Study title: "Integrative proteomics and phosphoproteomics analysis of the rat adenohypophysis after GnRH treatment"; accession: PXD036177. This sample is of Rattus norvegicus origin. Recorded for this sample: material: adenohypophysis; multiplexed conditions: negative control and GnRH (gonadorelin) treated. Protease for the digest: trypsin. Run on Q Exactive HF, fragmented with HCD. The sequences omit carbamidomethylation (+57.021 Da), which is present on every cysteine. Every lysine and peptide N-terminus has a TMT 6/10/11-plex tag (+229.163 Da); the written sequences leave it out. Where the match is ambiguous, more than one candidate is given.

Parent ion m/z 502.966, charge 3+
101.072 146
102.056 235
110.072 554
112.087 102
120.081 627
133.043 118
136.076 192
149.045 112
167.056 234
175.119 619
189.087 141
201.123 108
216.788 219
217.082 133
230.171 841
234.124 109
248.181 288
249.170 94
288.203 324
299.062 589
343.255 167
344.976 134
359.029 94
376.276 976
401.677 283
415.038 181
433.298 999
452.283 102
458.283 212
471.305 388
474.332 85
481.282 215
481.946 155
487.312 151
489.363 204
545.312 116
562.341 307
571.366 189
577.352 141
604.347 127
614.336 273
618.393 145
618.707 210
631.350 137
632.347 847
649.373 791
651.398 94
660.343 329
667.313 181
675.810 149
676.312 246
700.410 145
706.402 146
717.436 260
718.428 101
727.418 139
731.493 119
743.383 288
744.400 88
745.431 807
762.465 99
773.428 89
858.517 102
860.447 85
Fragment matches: 433.298 y2, 376.276 y1, 632.347 b4, 230.171 cleaved tag, 745.431 b5, 649.373 y4, 562.341 y3, 614.336 b4-H2O, 717.436 a5, 102.056 imm(E), 458.283 b2, 343.255 b1, 727.418 b5-H2O, 545.312 b3, 858.517 b6, 762.465 y5
Candidate peptides: {"LDSSIISEGK": 0.99}
Elemental formula: C60[13C]8H117N13[15N]2O22
Calculated mass: 1505.8707 Da
Share of listed intensity explained: 42%
Backbone bonds with an ion: 9 of 9
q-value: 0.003
Observed mass: 1505.876 Da
Residues whose order the peaks leave open: none